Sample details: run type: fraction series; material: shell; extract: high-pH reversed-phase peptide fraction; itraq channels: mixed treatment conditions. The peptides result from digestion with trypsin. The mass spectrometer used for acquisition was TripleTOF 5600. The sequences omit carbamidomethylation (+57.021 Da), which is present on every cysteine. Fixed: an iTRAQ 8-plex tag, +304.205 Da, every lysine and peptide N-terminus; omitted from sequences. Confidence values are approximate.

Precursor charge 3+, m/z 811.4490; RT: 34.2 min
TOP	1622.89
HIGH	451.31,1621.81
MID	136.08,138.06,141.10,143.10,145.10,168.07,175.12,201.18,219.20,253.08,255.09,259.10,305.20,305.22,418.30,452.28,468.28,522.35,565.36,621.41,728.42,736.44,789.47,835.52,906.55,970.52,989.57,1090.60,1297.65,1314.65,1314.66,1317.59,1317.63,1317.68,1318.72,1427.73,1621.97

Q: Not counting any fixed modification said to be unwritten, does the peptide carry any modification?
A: No.

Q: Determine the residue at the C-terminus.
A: K, that is, lysine.

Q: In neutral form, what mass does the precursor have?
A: 2431.325 Da; that is (m/z − 1.00728) times 3.

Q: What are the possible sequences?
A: {"FLYQGGQTDIVAVDVAK": "99%"}

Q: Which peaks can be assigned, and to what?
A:
y1 451.31
y2 522.35
b2 565.36
b3 728.42
y6 906.55
y4 736.44
b1 452.28
b10 1427.73
b9 1314.66
y5 835.52
y3 621.41
b6 970.52